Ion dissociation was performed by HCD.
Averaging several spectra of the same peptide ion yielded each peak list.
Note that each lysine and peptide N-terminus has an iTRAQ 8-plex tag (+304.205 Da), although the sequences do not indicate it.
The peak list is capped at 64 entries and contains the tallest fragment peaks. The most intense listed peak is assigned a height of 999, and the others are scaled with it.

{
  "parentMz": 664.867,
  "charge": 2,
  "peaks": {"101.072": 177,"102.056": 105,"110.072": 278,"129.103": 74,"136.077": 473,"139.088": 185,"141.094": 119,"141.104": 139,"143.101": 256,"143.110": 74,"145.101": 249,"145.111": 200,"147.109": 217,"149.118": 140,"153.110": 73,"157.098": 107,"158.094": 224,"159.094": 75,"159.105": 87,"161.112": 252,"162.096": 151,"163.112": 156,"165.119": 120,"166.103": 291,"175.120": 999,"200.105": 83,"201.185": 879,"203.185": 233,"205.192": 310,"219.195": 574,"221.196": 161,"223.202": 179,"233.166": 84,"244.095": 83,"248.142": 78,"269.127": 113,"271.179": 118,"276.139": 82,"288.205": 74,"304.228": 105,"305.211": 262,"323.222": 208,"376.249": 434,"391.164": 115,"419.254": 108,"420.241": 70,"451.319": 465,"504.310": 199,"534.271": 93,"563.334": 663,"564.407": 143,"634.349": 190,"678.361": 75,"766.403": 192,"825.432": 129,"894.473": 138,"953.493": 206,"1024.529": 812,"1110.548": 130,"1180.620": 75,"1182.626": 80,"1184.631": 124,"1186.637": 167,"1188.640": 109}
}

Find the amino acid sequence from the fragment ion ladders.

The precursor is at m/z 664.867, its charge is 2+, and its neutral mass is 1327.719 Da.

y-ion series, C-terminus onward, starting at 19.018 (water plus a proton):
y1 175.120: +156.102 = R
y2 288.205: +113.085 = L/I
y4 563.334: +275.129 = a gap that could be F + Q
y5 678.361: +115.027 = D
y6 825.432: +147.071 = F
y7 953.493: +128.061 = Q
Mass difference, last y ion to MH+: 375.23 = A with the terminal +304.21

b series read N-terminus first; origin at a proton (1.007):
b1 376.249: +375.242 = A with the terminal +304.21
b2 504.310: +128.061 = Q
b4 766.403: +262.093 = a gap that could be D + F, or M + M
b5 894.473: +128.070 = Q
Going from the last b ion to the whole peptide (MH+ minus water): 416.24 = an unresolved gap

Joining the ladders at b 894.473 and y 288.205: 147.06 = F

The peptide assignment is AQFDQFLR, for which the calculated mass is 1327.719 Da. The mass differences alone cannot distinguish L from I.

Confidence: very high
Fragment assignments:
mz,ion
175.120,y1
563.334,y4
376.249,b1
305.211,intact tag
158.094,y1-NH3
953.493,y7
504.310,b2
766.403,b4
634.349,b3-NH3
101.072,Imm-Q
894.473,b5
825.432,y6
271.179,y2-NH3
391.164,int(QFD)
678.361,y5
288.205,y2